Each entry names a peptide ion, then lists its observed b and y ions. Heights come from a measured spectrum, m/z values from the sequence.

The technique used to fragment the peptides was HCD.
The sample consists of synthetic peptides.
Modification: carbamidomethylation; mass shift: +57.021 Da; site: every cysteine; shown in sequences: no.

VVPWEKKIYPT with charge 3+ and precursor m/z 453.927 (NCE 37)
120.066   2 <y1>
199.144   16 <b2>
217.118   100 <y2>
380.182   10 <y3>
532.792   5 <y8^2+>
581.319   8 <y9^2+>
621.361   3 <y5>
749.456   5 <y6>
878.498   7 <y7>
1064.578   3 <y8>

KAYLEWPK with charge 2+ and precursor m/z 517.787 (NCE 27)
147.113   48 <y1>
200.139   14 <b2>
244.166   44 <y2>
430.245   19 <y3>
559.287   14 <y4>
605.329   14 <b5>
672.372   20 <y5>
791.409   24 <b6>
835.435   61 <y6>
888.461   15 <b7>
906.472   100 <y7>

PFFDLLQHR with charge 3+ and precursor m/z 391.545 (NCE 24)
156.593   5 <y2^2+>
175.119   21 <y1>
220.622   7 <y3^2+>
245.128   18 <b2>
277.164   14 <y4^2+>
312.178   42 <y2>
333.706   29 <y5^2+>
440.236   100 <y3>
464.754   82 <y7^2+>
507.224   51 <b4>
538.288   89 <y8^2+>
553.320   24 <y4>
620.308   47 <b5>
666.405   9 <y5>
733.392   7 <b6>
781.432   18 <y6>
928.500   3 <y7>

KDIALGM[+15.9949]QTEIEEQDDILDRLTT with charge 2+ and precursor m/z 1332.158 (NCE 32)
244.129   82 <b2>
357.213   67 <b3>
428.250   66 <b4>
490.298   100 <y4>
541.334   50 <b5>
598.356   16 <b6>
605.325   23 <y5>
718.409   33 <y6>
745.391   11 <b7>
831.493   67 <y7>
946.520   45 <y8>
1061.547   15 <y9>
1189.606   17 <y10>
1318.649   14 <y11>

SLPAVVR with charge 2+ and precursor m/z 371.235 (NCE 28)
175.119   5 <y1>
201.123   9 <b2>
271.176   100 <y5^2+>
274.187   3 <y2>
298.176   1 <b3>
373.256   18 <y3>
444.293   32 <y4>
541.346   75 <y5>

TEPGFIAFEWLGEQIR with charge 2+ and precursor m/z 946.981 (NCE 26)
175.119   4 <y1>
231.098   4 <b2>
288.203   2 <y2>
385.172   1 <b4>
416.262   3 <y3>
532.240   5 <b5>
545.304   3 <y4>
602.326   19 <y5>
645.324   6 <b6>
715.410   9 <y6>
716.361   4 <b7>
783.409   1 <y13^2+>
831.936   100 <y14^2+>
863.430   2 <b8>
901.489   14 <y7>
992.472   2 <b9>
1030.532   13 <y8>
1177.600   19 <y9>
1248.637   27 <y10>
1291.636   1 <b11>
1361.721   11 <y11>
1508.790   1 <y12>
1565.811   2 <y13>
1662.864   2 <y14>